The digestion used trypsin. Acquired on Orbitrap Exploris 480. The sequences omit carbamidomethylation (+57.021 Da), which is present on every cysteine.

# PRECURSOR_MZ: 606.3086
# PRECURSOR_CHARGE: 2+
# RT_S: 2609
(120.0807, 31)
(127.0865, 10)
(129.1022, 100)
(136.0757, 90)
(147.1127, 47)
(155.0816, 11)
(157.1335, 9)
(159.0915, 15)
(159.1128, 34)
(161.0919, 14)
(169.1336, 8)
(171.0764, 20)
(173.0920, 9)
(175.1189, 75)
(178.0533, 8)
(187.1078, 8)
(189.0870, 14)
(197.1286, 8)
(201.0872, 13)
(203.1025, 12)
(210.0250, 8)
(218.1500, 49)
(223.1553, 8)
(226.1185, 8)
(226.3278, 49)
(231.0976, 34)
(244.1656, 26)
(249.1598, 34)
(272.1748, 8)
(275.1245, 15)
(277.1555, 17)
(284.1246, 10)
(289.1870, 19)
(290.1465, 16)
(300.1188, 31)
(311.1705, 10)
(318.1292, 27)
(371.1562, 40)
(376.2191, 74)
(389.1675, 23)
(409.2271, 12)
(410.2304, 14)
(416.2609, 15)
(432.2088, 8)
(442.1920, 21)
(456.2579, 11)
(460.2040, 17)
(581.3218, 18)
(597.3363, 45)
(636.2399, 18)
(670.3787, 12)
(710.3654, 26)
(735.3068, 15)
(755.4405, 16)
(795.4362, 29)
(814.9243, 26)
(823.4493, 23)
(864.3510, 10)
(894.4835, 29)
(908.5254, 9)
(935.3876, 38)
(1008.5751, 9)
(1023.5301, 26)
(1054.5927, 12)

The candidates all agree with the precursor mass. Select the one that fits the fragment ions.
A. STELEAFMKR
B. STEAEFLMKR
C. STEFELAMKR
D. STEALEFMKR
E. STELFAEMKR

The answer is D. Number of matched b and y ions: 6 for A, 7 for B, 5 for C, 9 for D and 5 for E.

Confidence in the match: 99%
Peak identities:
175.12 y1
371.16 b4-H2O
300.12 b3-H2O
120.08 Imm-F
894.48 y7
318.13 b3
1023.53 y8
710.37 y5
823.45 y6
389.17 b4
171.08 b2-H2O
581.32 y4
161.09 a2
189.09 b2